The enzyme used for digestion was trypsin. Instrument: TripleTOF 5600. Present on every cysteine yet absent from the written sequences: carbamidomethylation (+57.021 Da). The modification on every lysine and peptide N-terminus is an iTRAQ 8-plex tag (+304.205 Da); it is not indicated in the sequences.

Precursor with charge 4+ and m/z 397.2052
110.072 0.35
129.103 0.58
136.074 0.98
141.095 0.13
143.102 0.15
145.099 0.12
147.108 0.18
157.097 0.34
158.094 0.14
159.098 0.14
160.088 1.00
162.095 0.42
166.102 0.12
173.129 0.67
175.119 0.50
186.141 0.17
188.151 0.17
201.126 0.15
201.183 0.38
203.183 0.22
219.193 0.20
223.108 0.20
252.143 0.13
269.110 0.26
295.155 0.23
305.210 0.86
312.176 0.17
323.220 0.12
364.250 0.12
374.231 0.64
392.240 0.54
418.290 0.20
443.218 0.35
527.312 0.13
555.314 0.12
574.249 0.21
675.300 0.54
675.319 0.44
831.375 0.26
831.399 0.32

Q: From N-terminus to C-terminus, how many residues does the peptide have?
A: It contains 11 residues.

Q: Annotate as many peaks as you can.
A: 175.119 is y1 | 312.176 is y2 | 443.218 is y3 | 574.249 is y4 | 675.300 is y5 | 831.399 is y7 | 392.240 is b1 | 555.314 is b2 | 158.094 is y1-NH3 | 295.155 is y2-NH3 | 364.250 is a1 | 527.312 is a2 | 110.072 is imm H | 136.074 is imm Y | 305.210 is cleaved tag

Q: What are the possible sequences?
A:
  SYTVGVTMMHR (99%)

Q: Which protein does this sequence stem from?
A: Serpin H1 (Serpinh1, P19324), residues 228 to 238.

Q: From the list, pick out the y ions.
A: y1, y2, y3, y4, y5 and y7.

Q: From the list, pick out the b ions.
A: b1 and b2.